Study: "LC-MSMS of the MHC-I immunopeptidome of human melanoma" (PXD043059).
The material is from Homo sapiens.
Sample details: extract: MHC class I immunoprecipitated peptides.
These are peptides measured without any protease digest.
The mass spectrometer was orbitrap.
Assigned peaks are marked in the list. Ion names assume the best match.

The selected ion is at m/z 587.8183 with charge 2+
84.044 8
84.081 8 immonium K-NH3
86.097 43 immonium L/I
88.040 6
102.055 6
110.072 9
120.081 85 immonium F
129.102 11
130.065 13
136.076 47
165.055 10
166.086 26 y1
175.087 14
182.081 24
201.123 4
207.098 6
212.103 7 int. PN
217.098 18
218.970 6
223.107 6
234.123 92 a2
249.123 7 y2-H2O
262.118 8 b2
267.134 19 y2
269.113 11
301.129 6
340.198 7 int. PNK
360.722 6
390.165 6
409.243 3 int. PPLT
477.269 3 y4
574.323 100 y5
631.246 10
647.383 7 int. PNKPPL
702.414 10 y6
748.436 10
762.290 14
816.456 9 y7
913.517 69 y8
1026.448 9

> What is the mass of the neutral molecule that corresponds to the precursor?
(m/z − 1.00728) × 2 = 1173.622 Da.

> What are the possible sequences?
NFPNKPPLTF [99%]

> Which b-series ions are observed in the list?
b2.

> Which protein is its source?
Protein polybromo-1 (PBRM1, Q86U86), residues 813 to 822.